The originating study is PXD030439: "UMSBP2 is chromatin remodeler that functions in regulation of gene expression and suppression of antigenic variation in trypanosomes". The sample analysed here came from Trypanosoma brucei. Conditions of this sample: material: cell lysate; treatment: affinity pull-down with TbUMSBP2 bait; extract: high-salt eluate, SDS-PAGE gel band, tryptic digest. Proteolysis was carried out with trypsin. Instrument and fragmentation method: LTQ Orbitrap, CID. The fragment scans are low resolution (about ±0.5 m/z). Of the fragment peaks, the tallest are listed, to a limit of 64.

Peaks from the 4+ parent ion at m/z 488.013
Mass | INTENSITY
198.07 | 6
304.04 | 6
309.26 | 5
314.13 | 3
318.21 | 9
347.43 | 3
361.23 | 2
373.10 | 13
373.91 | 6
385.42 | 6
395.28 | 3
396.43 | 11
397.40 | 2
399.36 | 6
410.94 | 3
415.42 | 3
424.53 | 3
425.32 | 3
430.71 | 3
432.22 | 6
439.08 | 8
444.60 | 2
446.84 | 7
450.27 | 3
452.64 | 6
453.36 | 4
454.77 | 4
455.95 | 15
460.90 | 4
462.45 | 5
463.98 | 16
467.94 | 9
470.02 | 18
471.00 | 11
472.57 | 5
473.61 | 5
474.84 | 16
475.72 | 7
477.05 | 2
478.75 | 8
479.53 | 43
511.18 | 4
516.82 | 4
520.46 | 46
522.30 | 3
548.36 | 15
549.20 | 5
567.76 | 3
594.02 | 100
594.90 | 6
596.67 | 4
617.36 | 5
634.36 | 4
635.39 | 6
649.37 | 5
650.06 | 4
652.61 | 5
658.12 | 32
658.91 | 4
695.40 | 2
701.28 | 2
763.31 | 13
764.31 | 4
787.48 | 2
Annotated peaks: 463.98: y8^2+ | 520.46: y9^2+ | 594.02: y10^2+ | 396.43: y10^3+ | 658.12: y11^2+ | 467.94: y12^3+ | 385.42: b3 | 548.36: b4 | 635.39: b5 | 318.21: b5^2+ | 763.31: b6 | 455.95: b7^2+ | 549.20: b4 iso1 | 764.31: b6 iso1
Sequence: RVEYSQFLEVASQHKK
Estimated probability: 99%
Formula: C87H137N25O26 | Backbone bonds with an ion: 6 of 15 | Source protein: 73 kDa paraflagellar rod protein (PFRC, Q26789) | Residues: 358-373 | Species: Trypanosoma brucei | Precursor neutral mass: 1948.023 Da | Order not fixed by the main ion series: R1-E3, E9-K16